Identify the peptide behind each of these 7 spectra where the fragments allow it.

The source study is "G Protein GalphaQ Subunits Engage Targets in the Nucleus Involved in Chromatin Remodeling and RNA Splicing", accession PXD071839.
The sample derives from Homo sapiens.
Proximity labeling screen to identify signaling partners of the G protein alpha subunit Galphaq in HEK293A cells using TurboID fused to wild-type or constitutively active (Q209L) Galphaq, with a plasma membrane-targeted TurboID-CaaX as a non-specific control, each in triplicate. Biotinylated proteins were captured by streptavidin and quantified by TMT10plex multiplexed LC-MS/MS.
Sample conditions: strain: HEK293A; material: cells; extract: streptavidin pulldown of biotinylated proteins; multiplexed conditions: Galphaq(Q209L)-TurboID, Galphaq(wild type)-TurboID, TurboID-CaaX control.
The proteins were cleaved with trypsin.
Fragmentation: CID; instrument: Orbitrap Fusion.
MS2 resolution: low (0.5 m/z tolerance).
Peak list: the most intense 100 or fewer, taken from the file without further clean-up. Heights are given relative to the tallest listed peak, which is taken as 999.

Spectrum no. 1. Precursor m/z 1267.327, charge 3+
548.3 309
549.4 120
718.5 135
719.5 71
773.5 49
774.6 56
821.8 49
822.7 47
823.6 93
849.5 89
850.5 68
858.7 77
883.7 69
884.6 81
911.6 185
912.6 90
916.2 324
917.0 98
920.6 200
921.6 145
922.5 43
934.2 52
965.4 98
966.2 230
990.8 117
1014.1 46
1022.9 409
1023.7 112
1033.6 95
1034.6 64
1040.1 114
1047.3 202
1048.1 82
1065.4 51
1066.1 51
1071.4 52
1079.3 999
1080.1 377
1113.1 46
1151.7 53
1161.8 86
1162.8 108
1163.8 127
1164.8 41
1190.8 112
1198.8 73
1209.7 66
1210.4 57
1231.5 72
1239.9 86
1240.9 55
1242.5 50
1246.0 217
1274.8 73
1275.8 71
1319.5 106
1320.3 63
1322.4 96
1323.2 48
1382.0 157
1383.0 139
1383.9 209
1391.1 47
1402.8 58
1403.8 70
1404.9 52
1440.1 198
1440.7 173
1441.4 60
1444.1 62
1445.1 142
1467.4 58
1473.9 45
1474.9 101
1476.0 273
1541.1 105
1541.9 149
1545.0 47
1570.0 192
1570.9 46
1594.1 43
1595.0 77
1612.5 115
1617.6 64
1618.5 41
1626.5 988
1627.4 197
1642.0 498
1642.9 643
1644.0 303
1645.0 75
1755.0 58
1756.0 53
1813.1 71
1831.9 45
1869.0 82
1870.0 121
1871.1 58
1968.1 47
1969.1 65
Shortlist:
1. [+304.2071]-LQVEHPC[+57.0215]TEM[+15.9949]VADVN[+0.9840]LPAAQLQIAMGIPLYR picked at isotope +1 | good, 90%
Labelled peaks: 548.3 [y4], 549.4 [y4 M+1], 718.5 [y6], 719.5 [y6 M+1], 774.6 [b4], 821.8 [y15 2+], 849.5 [y7], 858.7 [b12 2+], 911.6 [b5], 912.6 [b5 M+1], 916.2 [b13 2+], 920.6 [y8], 921.6 [y8 M+1], 965.4 [b14 2+], 1022.9 [b15 2+], 1033.6 [y9], 1034.6 [y9 M+1], 1079.3 [b16 2+ or y29-H2O 3+], 1151.7 [b7-NH3], 1161.8 [y10], 1163.8 [b18 2+], 1274.8 [y11], 1275.8 [y11 M+1], 1319.5 [b21 2+], 1383.9 [b22 2+], 1402.8 [y12], 1445.1 [y26 2+], 1473.9 [y13], 1476.0 [b24 2+], 1541.1 [b25 2+], 1545.0 [y14], 1570.0 [b26 2+], 1626.5 [b27 2+], 1642.0 [y15], 1755.0 [y16], 1756.0 [y16 M+1], 1870.0 [y17], 1871.1 [y17 M+1], 1969.1 [y18]

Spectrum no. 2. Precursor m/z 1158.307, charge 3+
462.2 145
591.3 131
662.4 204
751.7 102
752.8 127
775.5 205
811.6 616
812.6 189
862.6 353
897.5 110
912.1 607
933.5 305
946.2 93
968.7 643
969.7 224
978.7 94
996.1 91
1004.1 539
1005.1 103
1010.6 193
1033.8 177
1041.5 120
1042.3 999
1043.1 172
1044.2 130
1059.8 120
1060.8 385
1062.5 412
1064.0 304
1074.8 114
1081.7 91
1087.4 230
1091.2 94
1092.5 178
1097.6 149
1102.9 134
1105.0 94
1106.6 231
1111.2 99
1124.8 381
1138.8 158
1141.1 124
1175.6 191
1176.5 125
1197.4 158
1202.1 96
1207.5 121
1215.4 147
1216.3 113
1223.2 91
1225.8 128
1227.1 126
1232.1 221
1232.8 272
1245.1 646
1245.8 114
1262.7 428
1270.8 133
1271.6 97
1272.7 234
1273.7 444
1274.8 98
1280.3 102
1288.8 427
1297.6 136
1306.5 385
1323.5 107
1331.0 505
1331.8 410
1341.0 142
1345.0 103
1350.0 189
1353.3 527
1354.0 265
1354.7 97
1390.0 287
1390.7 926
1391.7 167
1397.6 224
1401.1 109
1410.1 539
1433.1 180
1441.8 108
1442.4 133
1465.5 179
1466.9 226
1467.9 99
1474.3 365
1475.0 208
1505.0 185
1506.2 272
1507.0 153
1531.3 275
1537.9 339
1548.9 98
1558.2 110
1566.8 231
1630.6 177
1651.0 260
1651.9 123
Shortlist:
1. NVQALEIELQSQLALK[+304.2071]QSLEASLAETEGR | firm, 99%
Labelled peaks: 462.2 [y4], 591.3 [y5], 662.4 [y6], 775.5 [y7], 862.6 [y8], 897.5 [b8], 912.1 [y14 2+], 933.5 [y9], 968.7 [y15 2+], 1004.1 [y16 2+], 1010.6 [b9], 1042.3 [b16 2+], 1060.8 [y17 2+], 1062.5 [y10], 1124.8 [y18 2+], 1175.6 [y11], 1176.5 [y11 M+1], 1197.4 [b19-H2O 2+], 1225.8 [b11], 1262.7 [y12], 1270.8 [b20 2+], 1288.8 [y21 2+], 1306.5 [b21 2+], 1350.0 [b22 2+], 1353.3 [y22 2+], 1390.7 [y13], 1391.7 [y13 M+1], 1410.1 [y23 2+], 1441.8 [b24 2+], 1466.9 [b13], 1467.9 [b13 M+1], 1474.3 [y24 2+], 1537.9 [b14], 1630.6 [y27 2+], 1651.0 [b15], 1651.9 [b15 M+1]

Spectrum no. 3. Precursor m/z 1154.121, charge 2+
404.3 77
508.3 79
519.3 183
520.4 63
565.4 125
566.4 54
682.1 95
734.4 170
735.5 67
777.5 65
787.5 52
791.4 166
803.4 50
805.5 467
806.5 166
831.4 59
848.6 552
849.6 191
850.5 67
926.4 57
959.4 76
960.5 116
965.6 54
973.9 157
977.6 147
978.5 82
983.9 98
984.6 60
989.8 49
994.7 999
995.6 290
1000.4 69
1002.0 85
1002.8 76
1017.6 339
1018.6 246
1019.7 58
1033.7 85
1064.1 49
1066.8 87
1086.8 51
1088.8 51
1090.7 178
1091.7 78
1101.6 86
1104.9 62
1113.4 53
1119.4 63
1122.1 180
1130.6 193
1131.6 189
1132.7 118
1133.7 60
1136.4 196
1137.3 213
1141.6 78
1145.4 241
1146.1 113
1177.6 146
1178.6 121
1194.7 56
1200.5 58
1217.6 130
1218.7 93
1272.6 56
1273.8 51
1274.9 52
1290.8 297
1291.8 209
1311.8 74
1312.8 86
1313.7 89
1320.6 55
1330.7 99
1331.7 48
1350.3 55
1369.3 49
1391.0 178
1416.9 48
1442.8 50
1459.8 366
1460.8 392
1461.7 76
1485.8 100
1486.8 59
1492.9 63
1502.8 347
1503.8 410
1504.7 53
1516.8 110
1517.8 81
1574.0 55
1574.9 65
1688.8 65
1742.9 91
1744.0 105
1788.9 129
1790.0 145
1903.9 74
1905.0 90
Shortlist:
1. [+304.2071]-VDTNAPDLSLEGPE[+57.0215]GK[+304.2071] | tentative, 60%
Labelled peaks: 404.3 [b1], 508.3 [y2], 519.3 [b2], 520.4 [b2 M+1], 734.4 [b4], 735.5 [b4 M+1], 777.5 [a5], 791.4 [y4], 805.5 [b5], 806.5 [b5 M+1], 831.4 [y5-NH3], 848.6 [y5], 849.6 [y5 M+1], 959.4 [y6-H2O], 960.5 [y6-NH3], 977.6 [y6], 978.5 [y6 M+1], 1000.4 [b7-NH3], 1017.6 [b7], 1018.6 [b7 M+1], 1090.7 [y7], 1091.7 [y7 M+1], 1130.6 [b8], 1145.4 [precursor-H2O 2+], 1177.6 [y8], 1178.6 [y8 M+1], 1200.5 [b9-NH3], 1217.6 [b9], 1218.7 [b9 M+1], 1272.6 [y9-H2O], 1290.8 [y9], 1291.8 [y9 M+1], 1312.8 [b10-H2O], 1313.7 [b10-NH3], 1330.7 [b10], 1331.7 [b10 M+1], 1442.8 [b11-NH3], 1459.8 [b11], 1460.8 [b11 M+1], 1485.8 [y11-NH3], 1486.8 [y11-NH3 M+1], 1502.8 [y11], 1516.8 [b12], 1517.8 [b12 M+1], 1574.0 [y12], 1574.9 [y12 M+1], 1788.9 [y14], 1790.0 [y14 M+1], 1903.9 [y15], 1905.0 [y15 M+1]

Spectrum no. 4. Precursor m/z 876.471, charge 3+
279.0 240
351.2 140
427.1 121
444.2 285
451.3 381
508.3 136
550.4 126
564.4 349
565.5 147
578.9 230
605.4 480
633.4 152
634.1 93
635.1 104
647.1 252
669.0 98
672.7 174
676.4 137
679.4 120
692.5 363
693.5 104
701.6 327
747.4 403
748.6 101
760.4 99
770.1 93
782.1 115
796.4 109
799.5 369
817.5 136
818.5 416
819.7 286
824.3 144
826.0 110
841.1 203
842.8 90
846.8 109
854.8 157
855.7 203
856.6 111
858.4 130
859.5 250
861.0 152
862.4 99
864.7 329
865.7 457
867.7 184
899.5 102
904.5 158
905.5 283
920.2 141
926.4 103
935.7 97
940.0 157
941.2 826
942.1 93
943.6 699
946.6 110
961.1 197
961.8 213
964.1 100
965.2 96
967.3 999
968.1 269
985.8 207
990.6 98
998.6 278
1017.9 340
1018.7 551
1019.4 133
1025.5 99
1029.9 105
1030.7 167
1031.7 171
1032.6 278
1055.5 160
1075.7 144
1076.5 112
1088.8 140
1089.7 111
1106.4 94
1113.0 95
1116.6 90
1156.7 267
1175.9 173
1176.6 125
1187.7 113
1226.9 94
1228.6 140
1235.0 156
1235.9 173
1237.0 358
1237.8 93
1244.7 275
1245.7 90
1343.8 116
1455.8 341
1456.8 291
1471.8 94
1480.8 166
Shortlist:
1. [+304.2071]-VDIN[+0.9840]APDVDVQGPDWHLK[+304.2071] | good, 95%
Labelled peaks: 451.3 [y1], 564.4 [y2], 565.5 [y2 M+1], 578.9 [y7 2+], 692.5 [y9 2+], 701.6 [y3], 747.4 [b4], 748.6 [b4 M+1], 799.5 [y11 2+], 818.5 [b5], 905.5 [y13 2+], 941.2 [y14 2+], 964.1 [b15 2+], 998.6 [y15 2+], 1032.6 [b16 2+], 1156.7 [y7], 1244.7 [b9], 1245.7 [b9 M+1], 1343.8 [b10], 1471.8 [b11]

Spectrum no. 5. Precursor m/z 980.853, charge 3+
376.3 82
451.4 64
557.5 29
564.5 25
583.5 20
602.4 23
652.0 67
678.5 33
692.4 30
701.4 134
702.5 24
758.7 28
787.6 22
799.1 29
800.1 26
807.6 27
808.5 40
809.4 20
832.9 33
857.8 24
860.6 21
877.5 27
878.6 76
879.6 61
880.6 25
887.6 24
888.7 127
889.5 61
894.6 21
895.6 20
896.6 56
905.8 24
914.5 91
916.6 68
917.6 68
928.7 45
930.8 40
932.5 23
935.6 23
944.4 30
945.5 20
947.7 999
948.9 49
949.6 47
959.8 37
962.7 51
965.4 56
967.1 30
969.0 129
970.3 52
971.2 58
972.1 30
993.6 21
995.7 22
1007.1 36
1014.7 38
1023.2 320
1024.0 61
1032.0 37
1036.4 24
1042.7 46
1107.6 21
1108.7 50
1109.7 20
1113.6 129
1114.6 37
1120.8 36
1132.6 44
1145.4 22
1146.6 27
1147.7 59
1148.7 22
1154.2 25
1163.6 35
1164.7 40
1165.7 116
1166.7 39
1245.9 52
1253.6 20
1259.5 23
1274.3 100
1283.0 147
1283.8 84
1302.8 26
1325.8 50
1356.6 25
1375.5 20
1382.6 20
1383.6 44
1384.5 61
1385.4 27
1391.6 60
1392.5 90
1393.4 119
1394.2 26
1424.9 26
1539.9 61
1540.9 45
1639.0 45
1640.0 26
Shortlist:
1. [+304.2071]-APEVNLNAPDVDVHGPDW[+31.9898]NLK[+304.2071] | good, 90%
Labelled peaks: 376.3 [b1], 451.4 [y1], 564.5 [y2], 602.4 [b3], 678.5 [y3], 701.4 [b4], 702.5 [b4 M+1], 808.5 [y11 2+], 878.6 [y4-H2O], 888.7 [b14 2+], 896.6 [y4], 914.5 [y13 2+], 928.7 [b6], 1007.1 [y15 2+], 1023.2 [b17 2+], 1042.7 [b7], 1108.7 [y6], 1109.7 [y6 M+1], 1113.6 [b8], 1114.6 [b8 M+1], 1120.8 [y17 2+], 1147.7 [y7-H2O], 1148.7 [y7-H2O M+1], 1165.7 [y7], 1166.7 [y7 M+1], 1274.3 [y20-H2O 2+], 1283.0 [y20 2+], 1302.8 [y8], 1325.8 [b10], 1424.9 [b11], 1539.9 [b12], 1540.9 [b12 M+1], 1639.0 [b13], 1640.0 [b13 M+1]

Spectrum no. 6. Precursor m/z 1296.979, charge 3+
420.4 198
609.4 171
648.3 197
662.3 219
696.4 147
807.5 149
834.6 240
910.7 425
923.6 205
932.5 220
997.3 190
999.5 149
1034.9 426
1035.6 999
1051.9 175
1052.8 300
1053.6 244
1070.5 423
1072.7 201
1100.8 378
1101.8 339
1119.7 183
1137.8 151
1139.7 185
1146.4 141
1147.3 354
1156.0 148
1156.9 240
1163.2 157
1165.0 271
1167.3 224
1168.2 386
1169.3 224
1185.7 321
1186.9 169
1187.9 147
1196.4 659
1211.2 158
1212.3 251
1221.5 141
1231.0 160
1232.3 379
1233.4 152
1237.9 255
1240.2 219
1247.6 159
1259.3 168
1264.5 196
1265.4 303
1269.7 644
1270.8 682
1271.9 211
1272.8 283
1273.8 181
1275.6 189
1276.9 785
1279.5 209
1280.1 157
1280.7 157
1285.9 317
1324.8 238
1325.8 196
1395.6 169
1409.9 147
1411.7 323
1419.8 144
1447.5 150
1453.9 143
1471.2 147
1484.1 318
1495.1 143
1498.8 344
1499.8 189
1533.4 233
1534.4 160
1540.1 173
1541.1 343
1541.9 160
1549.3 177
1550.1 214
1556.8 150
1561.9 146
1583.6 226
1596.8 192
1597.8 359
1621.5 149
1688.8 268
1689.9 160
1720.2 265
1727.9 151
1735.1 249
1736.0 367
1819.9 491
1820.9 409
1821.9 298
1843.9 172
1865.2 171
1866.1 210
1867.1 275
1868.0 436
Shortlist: no confident match

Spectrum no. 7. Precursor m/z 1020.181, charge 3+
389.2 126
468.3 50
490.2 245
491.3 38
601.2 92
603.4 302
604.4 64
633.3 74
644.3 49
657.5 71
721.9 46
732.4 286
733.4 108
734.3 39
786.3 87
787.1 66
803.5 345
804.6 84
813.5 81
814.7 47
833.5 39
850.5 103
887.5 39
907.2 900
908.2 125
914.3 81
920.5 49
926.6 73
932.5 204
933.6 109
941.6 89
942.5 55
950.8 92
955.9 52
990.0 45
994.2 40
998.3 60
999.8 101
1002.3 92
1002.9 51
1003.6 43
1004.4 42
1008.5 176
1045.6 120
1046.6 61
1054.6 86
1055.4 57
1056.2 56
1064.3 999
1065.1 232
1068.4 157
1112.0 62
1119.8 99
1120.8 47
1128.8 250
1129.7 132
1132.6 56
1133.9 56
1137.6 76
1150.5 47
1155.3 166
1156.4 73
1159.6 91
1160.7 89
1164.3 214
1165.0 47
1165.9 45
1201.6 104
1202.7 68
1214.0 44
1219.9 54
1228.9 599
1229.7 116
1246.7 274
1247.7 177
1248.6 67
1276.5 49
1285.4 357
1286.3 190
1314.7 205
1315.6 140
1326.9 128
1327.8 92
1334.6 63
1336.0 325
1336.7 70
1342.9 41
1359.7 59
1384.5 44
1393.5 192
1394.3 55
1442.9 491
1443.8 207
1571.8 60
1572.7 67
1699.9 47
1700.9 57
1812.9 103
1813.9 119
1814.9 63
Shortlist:
1. [+304.2071]-YC[+57.0215]GQLQM[+15.9949]IQEQISNLEAQ[+0.9840]ITDVR | firm, 99%
Labelled peaks: 389.2 [y3], 468.3 [b1], 490.2 [y4], 491.3 [y4 M+1], 603.4 [y5], 604.4 [y5 M+1], 732.4 [y6], 733.4 [y6 M+1], 803.5 [y7], 804.6 [y7 M+1], 813.5 [b4], 850.5 [b11 2+], 907.2 [b12 2+], 920.5 [y16-H2O 2+], 926.6 [b5], 932.5 [y8], 933.6 [y8 M+1], 941.6 [b13-H2O 2+], 950.8 [b13 2+], 1045.6 [y9], 1046.6 [y9 M+1], 1054.6 [b6], 1055.4 [b6 M+1], 1064.3 [b15 2+], 1119.8 [b16-H2O 2+], 1128.8 [b16 2+], 1155.3 [b17-H2O 2+], 1159.6 [y10], 1164.3 [b17 2+], 1201.6 [b7], 1202.7 [b7 M+1], 1228.9 [b18 2+], 1246.7 [y11], 1247.7 [y11 M+1], 1285.4 [b19 2+], 1314.7 [b8], 1315.6 [b8 M+1], 1326.9 [b20-H2O 2+], 1336.0 [b20 2+], 1359.7 [y12], 1393.5 [b21 2+], 1442.9 [b22 2+], 1571.8 [b10], 1572.7 [b10 M+1], 1699.9 [b11], 1700.9 [b11 M+1], 1812.9 [b12], 1813.9 [b12 M+1]